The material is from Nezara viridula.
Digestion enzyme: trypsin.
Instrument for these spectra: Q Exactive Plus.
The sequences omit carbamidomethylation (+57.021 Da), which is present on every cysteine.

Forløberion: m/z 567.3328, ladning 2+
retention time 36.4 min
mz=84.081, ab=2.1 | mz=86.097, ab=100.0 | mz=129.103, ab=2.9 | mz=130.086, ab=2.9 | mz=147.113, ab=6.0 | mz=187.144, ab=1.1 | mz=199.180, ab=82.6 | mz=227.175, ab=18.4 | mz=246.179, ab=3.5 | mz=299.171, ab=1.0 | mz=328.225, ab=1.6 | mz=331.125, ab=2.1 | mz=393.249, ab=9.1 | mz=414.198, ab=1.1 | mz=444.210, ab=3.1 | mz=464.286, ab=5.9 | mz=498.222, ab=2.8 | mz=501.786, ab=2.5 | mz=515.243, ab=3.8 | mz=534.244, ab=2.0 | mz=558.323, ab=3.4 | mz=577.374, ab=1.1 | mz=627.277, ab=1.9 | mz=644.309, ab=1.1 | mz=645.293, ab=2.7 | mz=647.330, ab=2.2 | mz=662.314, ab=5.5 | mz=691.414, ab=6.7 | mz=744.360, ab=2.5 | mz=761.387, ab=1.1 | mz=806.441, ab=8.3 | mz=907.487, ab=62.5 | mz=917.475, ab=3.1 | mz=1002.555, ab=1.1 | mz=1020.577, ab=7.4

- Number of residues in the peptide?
  It has 10 residues.

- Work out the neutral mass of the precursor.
  Mass (neutral) 1132.651 Da, computed as (m/z − 1.00728) × 2.

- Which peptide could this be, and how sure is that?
  IITDNLAFVK
Match confidence: 0.99

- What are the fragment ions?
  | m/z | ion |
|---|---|
| 84.081 | K-17 immonium |
| 86.097 | L/I immonium |
| 129.103 | y1-18 |
| 130.086 | y1-17 |
| 147.113 | y1 |
| 199.180 | a2 |
| 227.175 | b2 |
| 246.179 | y2 |
| 299.171 | int. NLA |
| 328.225 | b3 |
| 331.125 | int. TDN |
| 393.249 | y3 |
| 414.198 | int. DNLA |
| 444.210 | int. ITDN |
| 464.286 | y4 |
| 501.786 | y9-18^2 |
| 558.323 | precursor-18^2 |
| 577.374 | y5 |
| 691.414 | y6 |
| 806.441 | y7 |
| 907.487 | y8 |
| 1002.555 | y9-18 |
| 1020.577 | y9 |

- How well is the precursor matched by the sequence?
  +1.6 ppm, based on a calculated m/z of 567.3319.

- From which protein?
  Nop domain-containing protein (NEZAVI_LOCUS2261, A0A9P0GYT1), residues 197 to 206.

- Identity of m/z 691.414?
  Identity of m/z 691.414: y6 - the last 6 residues (NLAFVK), charge 1+.